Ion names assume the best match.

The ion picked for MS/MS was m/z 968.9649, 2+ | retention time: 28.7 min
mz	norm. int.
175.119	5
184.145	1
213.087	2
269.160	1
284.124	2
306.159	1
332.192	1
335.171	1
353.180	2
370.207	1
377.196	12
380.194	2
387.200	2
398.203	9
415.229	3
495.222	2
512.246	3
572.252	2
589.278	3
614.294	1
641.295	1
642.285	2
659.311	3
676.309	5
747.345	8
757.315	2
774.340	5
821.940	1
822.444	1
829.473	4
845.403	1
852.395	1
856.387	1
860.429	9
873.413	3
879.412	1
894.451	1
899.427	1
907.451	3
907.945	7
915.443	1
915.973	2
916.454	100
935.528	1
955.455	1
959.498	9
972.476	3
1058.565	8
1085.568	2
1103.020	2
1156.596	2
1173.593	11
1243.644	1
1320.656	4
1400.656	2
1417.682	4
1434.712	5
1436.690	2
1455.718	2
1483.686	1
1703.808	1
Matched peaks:
- y1, 175.12
- y2, 306.16
- y3, 377.20
- y5, 589.28
- y6, 676.31
- y7, 747.35
- y8, 860.43
- y9, 959.50
- y10, 1058.57
- y11, 1173.59
- y12, 1320.66
- y13, 1434.71
- y5-NH3, 572.25
- y13-NH3, 1417.68
- internal PDA, 284.12
Assignment: (+57.02)-KGEMNFDVVIASPDAMR [uncertain]; alternatively K(+57.02)GEMNFDVVIASPDAMR [outside chance]
The peaks do not settle the modification site.
Precursor neutral mass: 1935.915 Da

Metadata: Enzymatic digestion was performed using trypsin. Fragmentation by HCD.